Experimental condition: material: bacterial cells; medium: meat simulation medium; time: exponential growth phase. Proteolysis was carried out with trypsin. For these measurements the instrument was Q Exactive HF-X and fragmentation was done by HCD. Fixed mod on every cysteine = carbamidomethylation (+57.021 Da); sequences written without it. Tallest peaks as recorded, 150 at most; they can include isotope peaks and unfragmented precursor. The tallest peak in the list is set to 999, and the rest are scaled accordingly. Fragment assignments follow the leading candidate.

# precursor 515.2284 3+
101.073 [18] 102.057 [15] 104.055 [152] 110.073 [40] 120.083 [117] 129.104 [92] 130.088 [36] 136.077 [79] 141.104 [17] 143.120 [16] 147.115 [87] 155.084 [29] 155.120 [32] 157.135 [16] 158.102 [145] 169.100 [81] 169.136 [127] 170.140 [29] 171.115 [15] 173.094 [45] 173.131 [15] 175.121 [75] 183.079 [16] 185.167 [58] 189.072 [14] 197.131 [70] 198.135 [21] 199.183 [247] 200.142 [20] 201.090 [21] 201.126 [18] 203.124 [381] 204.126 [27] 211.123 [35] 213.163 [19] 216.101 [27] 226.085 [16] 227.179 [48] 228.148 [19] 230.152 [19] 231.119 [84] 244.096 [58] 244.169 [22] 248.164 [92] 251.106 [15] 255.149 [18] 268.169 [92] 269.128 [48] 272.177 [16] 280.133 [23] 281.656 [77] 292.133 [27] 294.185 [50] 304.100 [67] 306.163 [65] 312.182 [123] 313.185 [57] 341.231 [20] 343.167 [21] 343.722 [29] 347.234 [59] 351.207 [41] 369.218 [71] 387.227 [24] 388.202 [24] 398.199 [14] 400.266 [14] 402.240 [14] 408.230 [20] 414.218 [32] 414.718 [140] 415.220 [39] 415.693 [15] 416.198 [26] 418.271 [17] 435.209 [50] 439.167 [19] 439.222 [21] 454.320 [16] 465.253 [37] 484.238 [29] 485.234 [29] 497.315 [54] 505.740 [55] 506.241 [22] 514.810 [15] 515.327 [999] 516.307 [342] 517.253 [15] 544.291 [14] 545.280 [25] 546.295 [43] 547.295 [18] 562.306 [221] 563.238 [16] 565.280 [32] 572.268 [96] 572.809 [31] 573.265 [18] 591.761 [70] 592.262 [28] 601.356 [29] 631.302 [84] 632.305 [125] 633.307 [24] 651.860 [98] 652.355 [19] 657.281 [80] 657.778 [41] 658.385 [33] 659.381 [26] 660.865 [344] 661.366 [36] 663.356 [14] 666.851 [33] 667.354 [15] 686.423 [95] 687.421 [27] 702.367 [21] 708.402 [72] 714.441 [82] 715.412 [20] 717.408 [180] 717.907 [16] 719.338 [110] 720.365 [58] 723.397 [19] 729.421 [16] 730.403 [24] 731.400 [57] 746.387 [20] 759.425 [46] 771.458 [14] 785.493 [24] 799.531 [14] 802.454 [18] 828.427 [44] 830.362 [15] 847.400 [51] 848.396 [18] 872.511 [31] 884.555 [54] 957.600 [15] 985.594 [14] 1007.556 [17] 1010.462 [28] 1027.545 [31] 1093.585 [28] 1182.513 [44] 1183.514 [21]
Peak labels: 175.121 (y1 +R), 306.163 (y2 +M), 435.209 (y3 +E), 572.268 (y4 +H), 719.338 (y5 +F), 847.400 (y6 +Q), 1010.462 (y7 +Y), 505.740 (y7²⁺), 1182.513 (y9 +GD), 591.761 (y9²⁺), 657.281 (y10²⁺ +M), 231.119 (b2 +MV), 415.693 (y6-NH3²⁺), 203.124 (a2), 304.100 (int. MGD), 101.073 (imm Q), 102.057 (imm E), 104.055 (imm M), 110.073 (imm H), 120.083 (imm F), 136.077 (imm Y), 204.126 (a2+i), 506.241 (y7²⁺+i), 592.262 (y9²⁺+i), 657.778 (y10²⁺+i), 848.396 (y6+i), 1183.514 (y9+i)
Plausible peptides: {"MVMGDYQFHEMR": "99%"}
Mods: none | Elemental formula: C66H98N18O19S3 | Monoisotopic mass: 1542.6418 Da | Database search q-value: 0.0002 | Protein match: Histidine--tRNA ligase (hisS, A0AAW9JWI3) | Neutral mass: 1542.663 Da | Residues whose order the peaks leave open: M1-V2, G4-D5